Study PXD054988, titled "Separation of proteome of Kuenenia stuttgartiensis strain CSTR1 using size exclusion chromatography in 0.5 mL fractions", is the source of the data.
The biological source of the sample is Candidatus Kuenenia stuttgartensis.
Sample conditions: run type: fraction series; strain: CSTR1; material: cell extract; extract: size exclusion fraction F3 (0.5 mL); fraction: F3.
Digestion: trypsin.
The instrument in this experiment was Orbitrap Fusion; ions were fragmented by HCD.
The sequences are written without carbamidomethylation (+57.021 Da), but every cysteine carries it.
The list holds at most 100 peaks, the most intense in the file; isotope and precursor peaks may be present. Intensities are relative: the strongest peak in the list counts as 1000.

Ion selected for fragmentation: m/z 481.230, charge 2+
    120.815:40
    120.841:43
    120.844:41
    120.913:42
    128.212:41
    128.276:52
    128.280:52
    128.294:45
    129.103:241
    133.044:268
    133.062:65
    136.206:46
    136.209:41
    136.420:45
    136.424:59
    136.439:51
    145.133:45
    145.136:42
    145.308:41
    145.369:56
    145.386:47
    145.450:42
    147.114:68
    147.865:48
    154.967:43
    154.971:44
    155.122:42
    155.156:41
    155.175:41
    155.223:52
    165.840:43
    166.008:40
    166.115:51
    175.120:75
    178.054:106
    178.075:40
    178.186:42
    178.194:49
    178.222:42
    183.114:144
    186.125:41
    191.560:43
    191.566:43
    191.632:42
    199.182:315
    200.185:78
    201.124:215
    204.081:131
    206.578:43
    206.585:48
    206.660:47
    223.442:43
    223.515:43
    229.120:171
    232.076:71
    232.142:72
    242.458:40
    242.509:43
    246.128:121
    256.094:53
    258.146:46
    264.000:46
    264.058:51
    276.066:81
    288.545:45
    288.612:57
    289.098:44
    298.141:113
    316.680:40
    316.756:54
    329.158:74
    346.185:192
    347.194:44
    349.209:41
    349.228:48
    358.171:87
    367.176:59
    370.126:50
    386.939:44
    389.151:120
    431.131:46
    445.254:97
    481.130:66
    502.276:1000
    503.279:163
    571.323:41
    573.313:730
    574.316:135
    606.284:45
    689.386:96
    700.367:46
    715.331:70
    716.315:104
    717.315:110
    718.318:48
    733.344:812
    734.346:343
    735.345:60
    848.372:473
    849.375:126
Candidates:
* LDCAGVNGR [99%]
Modifications: only the fixed ones
Elemental formula: C37H64N14O14S
Calculated mass: 960.4447 Da
Measured neutral mass: 960.445 Da
Peptide ends: one end was not made by the enzyme
Stretches of unproven order: none
Peak annotations: 175.120 is y1+; 232.142 is y2+; 346.185 is y3+; 445.254 is y4+; 502.276 is y5+; 573.313 is y6+; 733.344 is y7+; 367.176 is y7++; 848.372 is y8+; 229.120 is b2+; 389.151 is b3+; 329.158 is y3-NH3+; 716.315 is y7-NH3+; 201.124 is a2+; 204.081 is internal-CA-CO; 232.076 is internal-CA; 276.066 is internal-DC; 289.098 is internal-CAG; 133.044 is Imm-C(cam); 503.279 is y5+ M+1; 574.316 is y6+ M+1; 734.346 is y7+ M+1; 735.345 is y7+ M+2; 849.375 is y8+ M+1